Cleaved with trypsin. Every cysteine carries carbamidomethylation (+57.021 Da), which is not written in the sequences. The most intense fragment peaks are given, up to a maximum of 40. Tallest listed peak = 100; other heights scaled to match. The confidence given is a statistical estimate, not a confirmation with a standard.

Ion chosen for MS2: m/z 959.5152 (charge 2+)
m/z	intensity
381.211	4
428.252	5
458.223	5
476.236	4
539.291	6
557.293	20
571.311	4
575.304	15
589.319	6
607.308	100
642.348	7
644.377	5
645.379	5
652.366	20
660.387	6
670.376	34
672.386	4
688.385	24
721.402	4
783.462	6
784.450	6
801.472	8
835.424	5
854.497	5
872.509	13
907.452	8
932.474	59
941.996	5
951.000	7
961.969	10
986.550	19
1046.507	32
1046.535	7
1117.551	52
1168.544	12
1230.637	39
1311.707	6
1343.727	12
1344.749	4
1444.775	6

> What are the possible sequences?
VLSSSTIIANPDIPEAYK (prob. 99%)

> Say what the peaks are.
381.211 -> y3, 607.308 -> y5, 835.424 -> y7, 932.474 -> y8, 1046.507 -> y9, 1117.551 -> y10, 1230.637 -> y11, 1343.727 -> y12, 1444.775 -> y13, 575.304 -> b6, 688.385 -> b7, 801.472 -> b8, 872.509 -> b9, 986.550 -> b10, 1311.707 -> b13, 557.293 -> b6-H2O, 670.376 -> b7-H2O, 783.462 -> b8-H2O, 854.497 -> b9-H2O, 951.000 -> prec-NH3++